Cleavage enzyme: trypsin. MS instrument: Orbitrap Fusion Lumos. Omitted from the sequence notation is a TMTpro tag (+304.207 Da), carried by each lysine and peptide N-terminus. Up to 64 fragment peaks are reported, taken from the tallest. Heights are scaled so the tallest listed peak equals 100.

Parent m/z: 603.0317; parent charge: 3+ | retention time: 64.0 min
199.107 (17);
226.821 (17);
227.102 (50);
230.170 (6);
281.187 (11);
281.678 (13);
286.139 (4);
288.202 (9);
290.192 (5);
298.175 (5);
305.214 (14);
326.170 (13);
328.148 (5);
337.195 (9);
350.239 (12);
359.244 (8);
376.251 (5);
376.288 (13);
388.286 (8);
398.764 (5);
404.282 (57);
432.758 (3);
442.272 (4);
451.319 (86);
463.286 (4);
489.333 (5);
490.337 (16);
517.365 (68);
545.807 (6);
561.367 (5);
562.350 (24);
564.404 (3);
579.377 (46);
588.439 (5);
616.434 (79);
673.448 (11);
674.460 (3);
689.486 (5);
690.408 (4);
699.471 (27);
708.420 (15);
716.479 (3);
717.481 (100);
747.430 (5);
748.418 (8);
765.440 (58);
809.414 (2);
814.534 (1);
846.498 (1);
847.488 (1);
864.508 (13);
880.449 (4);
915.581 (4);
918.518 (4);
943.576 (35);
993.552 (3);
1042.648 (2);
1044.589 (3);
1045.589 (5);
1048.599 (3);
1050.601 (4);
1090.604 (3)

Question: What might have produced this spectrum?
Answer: {"VIVTPEVGEQK": 0.99}

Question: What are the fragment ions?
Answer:
ion	m/z
y1	451.319
y2	579.377
y2 2+	290.192
y3	708.420
y4	765.440
y5	864.508
y5 2+	432.758
y6	993.552
y7	1090.604
y7 2+	545.807
b1	404.282
b2	517.365
b3	616.434
b4	717.481
b5	814.534
b6	943.576
b7	1042.648
y2-H2O	561.367
y2-NH3	562.350
y2-NH3 2+	281.678
y3-H2O	690.408
y4-H2O	747.430
y4-NH3	748.418
y5-H2O	846.498
y5-NH3	847.488
b4-H2O	699.471
a1	376.288
a3	588.439
a4	689.486
a6	915.581
TP internal	199.107
PE internal	227.102
EVG internal	286.139
VTP internal	298.175
PEV internal	326.170
TPE internal	328.148
cleaved tag	305.214

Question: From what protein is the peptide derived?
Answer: DNA-directed RNA polymerase subunit beta' (rpoC, Q6MJ10), residues 1156 to 1166.

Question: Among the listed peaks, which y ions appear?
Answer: y1, y2, y3, y4, y5, y6 and y7.

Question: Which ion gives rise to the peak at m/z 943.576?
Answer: Identity of m/z 943.576: b6 - the first 6 residues (VIVTPE), charge 1+.

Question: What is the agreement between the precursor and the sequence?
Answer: The theoretical value, m/z 603.0322, yields a relative error of -0.8 ppm.